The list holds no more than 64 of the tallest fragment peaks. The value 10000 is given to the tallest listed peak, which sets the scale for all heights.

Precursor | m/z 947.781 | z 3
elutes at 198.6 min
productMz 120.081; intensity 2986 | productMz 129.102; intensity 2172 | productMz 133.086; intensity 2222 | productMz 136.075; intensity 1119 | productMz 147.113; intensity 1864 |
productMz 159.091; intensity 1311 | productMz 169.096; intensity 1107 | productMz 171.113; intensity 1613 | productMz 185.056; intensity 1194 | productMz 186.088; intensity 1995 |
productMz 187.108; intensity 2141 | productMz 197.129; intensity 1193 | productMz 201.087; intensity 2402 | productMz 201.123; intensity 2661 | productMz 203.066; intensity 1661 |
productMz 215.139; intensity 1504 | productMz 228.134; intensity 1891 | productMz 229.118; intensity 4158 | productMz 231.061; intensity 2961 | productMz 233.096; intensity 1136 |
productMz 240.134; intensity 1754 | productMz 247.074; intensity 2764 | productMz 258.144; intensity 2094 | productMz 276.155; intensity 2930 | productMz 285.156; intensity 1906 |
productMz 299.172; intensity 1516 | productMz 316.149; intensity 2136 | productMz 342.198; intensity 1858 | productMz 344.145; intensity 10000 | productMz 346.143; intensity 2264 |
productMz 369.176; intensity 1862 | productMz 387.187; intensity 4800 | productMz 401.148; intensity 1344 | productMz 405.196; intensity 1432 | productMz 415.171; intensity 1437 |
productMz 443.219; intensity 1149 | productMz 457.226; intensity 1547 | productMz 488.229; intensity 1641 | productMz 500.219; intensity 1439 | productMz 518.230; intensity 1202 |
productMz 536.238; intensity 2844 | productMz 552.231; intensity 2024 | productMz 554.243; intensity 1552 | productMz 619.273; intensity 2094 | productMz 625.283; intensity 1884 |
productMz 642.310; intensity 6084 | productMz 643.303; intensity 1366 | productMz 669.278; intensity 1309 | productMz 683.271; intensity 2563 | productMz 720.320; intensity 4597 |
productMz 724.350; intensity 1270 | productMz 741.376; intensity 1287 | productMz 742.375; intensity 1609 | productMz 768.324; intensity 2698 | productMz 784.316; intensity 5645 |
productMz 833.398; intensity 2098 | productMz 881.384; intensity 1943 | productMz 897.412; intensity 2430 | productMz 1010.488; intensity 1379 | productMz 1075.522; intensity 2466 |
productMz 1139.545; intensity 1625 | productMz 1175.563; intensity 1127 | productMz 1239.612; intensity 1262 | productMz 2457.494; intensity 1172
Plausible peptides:
#1 DDILNAVAEMSVMDVVELITM[Oxidation]MEEK (0.60)
#2 DDILNAVAEMSVMDVVELITMM[Oxidation]EEK (0.40)
The peaks do not settle the modification site.
Source protein: Large ribosomal subunit protein bL12 (rplL, B4EYV0) | Organism: Proteus mirabilis | Precursor neutral mass: 2840.321 Da
Assignments (best match): b3 344.145, b6 642.310, y6 784.316, y3-H2O 387.187, y6-CH4SO 720.320, int(DI) 229.118, b2 231.061, y2 276.155, y4 536.238, int(MD) 247.074, int(DI-CO) 201.123, y5 683.271, y7 897.412, int(AE) 201.087, int(VMD) 346.143, y1-H2O 129.102, int(SV) 187.108, a3 316.149, y14-NH3++ 833.398, y2-H2O 258.144, y5-CH4SO 619.273, int(NA) 186.088, int(NAV) 285.156, int(LN) 228.134, b6-NH3 625.283, y1 147.113, a2 203.066, y9 1139.545, int(AV) 171.113, b5-NH3 554.243, b4 457.226, int(LNA) 299.172, int(IT) 215.139, y3 405.196, y8 1010.488, b7 741.376, b7-NH3 724.350, y4-H2O 518.230, int(IT-H2O) 197.129, int(SV-H2O) 169.096

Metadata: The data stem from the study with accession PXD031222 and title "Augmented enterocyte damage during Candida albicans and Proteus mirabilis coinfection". The study's record names Candida albicans and Proteus mirabilis HI4320. Sample details: strain: HI4320; medium: KBM cell culture medium; treatment: none (unconditioned medium); time: 5 h. Enzyme: trypsin. Spectra from Q Exactive HF.